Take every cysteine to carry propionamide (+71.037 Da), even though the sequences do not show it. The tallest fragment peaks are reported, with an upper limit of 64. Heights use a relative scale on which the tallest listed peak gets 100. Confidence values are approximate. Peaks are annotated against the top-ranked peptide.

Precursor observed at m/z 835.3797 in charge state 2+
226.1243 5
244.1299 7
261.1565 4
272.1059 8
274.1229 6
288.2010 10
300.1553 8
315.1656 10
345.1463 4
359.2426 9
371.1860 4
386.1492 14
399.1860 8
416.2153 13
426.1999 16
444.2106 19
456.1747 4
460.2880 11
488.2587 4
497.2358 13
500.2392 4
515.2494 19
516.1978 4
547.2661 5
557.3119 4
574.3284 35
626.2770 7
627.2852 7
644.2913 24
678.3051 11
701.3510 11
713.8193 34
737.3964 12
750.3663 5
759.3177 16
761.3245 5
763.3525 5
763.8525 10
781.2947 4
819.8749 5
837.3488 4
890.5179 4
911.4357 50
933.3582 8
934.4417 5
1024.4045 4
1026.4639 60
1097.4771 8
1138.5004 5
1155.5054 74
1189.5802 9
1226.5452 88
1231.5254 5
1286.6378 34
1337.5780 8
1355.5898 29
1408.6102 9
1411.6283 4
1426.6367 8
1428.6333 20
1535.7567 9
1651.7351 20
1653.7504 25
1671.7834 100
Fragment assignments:
- 288.2010: y2
- 359.2426: y3
- 460.2880: y4
- 574.3284: y5
- 737.3964: y6
- 911.4357: y7
- 1026.4639: y8
- 1155.5054: y9
- 1226.5452: y10
- 1355.5898: y11
- 678.3051: y11++
- 1426.6367: y12
- 713.8193: y12++
- 763.3525: y13++
- 244.1299: b3
- 315.1656: b4
- 444.2106: b5
- 515.2494: b6
- 644.2913: b7
- 759.3177: b8
- 933.3582: b9
- 557.3119: y5-NH3
- 1138.5004: y9-NH3
- 1337.5780: y11-H2O
- 1408.6102: y12-H2O
- 426.1999: b5-H2O
- 497.2358: b6-H2O
- 626.2770: b7-H2O
- 416.2153: a5
- 300.1553: int VAE
ID: GSVAEAEDCYNTALR
Confidence: very strong, 99%
Could also be: nothing close
Molecular formula: C68H108N20O27S
Monoisotopic mass: 1668.7413 Da
Precursor error: +2.1 ppm
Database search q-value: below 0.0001
Protein's organism: Homo sapiens
Stretches of unproven order: G1-S2, L14-R15

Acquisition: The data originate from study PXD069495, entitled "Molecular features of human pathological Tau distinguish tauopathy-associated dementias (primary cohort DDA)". Organism of origin: Homo sapiens. Conditions of this sample: material: cerebral cortex; clinical group: chronic traumatic encephalopathy; extract: sarkosyl-insoluble fraction. Protease: trypsin. Mass spectrometer: timsTOF Pro.